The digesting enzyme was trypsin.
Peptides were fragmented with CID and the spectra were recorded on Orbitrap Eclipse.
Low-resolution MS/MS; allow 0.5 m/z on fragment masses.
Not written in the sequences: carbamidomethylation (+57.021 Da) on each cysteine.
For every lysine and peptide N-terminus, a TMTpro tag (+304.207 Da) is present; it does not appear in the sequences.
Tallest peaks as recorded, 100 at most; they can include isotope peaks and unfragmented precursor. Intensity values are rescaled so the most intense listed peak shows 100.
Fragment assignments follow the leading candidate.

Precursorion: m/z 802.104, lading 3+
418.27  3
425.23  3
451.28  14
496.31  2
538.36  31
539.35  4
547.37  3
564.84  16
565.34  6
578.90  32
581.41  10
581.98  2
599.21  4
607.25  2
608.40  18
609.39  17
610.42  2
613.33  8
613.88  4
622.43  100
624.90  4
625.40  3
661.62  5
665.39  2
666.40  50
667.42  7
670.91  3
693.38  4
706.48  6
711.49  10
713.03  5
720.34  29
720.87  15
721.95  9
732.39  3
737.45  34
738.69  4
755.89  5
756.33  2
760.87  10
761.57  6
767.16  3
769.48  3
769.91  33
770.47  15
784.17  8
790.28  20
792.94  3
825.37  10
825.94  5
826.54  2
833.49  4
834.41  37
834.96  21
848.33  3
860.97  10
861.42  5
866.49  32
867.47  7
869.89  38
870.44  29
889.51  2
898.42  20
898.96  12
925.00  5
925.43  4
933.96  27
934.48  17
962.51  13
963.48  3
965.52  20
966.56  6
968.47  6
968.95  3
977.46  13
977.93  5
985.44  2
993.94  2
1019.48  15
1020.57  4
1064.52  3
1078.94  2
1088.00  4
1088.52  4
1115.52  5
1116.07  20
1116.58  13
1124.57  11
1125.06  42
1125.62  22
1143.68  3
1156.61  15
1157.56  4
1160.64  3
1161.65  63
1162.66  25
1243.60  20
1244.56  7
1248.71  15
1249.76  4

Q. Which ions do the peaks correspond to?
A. 418.27 is b1 | 451.28 is y1 | 538.36 is y2 | 539.35 is y2 iso1 | 547.37 is b2 | 578.90 is b8(2+) | 581.41 is y9(2+) | 609.39 is y3 | 610.42 is y3 iso1 | 622.43 is b9(2+) | 624.90 is y10(2+) | 666.40 is y4 | 667.42 is y4 iso1 | 670.91 is b10(2+) | 693.38 is y11(2+) | 711.49 is b11-18(2+) | 720.87 is b11(2+) | 732.39 is b4 | 737.45 is y5 | 760.87 is b12-18(2+) | 769.91 is b12(2+) | 833.49 is b5 | 834.41 is b13(2+) | 860.97 is b14-18(2+) | 866.49 is y6 | 867.47 is y6 iso1 | 869.89 is b14(2+) | 898.42 is b15(2+) | 933.96 is b16(2+) | 962.51 is b6 | 963.48 is b6 iso1 | 965.52 is y7 | 966.56 is y7 iso1 | 977.46 is b17(2+) | 1019.48 is b7 | 1020.57 is b7 iso1 | 1064.52 is y8 | 1156.61 is b8 | 1157.56 is b8 iso1 | 1161.65 is y9 | 1162.66 is y9 iso1 | 1243.60 is b9 | 1244.56 is b9 iso1 | 1248.71 is y10 | 1249.76 is y10 iso1

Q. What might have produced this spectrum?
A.
- IENATEGHSPVVEAGASK | almost certain

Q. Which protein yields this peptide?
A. Cytochrome (KY5_6931, A0A291QJP6), residues 492 to 509.